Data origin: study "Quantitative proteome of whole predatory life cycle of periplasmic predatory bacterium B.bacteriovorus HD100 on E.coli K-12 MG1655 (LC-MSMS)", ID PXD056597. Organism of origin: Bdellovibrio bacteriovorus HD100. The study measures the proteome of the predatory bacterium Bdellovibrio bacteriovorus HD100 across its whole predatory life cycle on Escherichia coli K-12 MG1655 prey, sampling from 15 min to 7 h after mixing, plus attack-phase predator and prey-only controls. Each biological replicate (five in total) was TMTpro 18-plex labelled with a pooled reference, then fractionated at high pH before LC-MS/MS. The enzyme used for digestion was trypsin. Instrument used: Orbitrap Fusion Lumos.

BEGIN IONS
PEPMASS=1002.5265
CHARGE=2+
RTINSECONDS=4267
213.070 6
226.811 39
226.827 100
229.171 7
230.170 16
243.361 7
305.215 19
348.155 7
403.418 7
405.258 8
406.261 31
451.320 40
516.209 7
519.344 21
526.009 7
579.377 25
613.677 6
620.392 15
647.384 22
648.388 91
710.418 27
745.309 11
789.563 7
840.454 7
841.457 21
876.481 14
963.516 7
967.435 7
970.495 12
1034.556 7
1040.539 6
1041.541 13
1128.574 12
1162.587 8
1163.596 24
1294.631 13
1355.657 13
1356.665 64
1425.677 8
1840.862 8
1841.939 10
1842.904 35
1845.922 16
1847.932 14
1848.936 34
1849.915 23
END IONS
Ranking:
* (tmtpro)-TLEPMSAEMMQK(tmtpro) - 99%
Mods: a TMTpro tag on the N-terminus and a TMTpro tag on K12; Precursor error: -0.1 ppm; Explained intensity: 52%; Cleavages seen: 10 of 11; From protein: Uncharacterized protein (Bd2456, Q6MKE2); Position in protein: 304-315
What each peak is:
305.215 whole tag
406.261 b1
451.320 y1
516.209 internal PMSAE
519.344 b2
579.377 y2
620.392 a3
648.388 b3
710.418 y3
841.457 y4
876.481 b5
963.516 b6
970.495 y5
1034.556 b7
1041.541 y6
1128.574 y7
1163.596 b8
1294.631 b9
1356.665 y9
1425.677 b10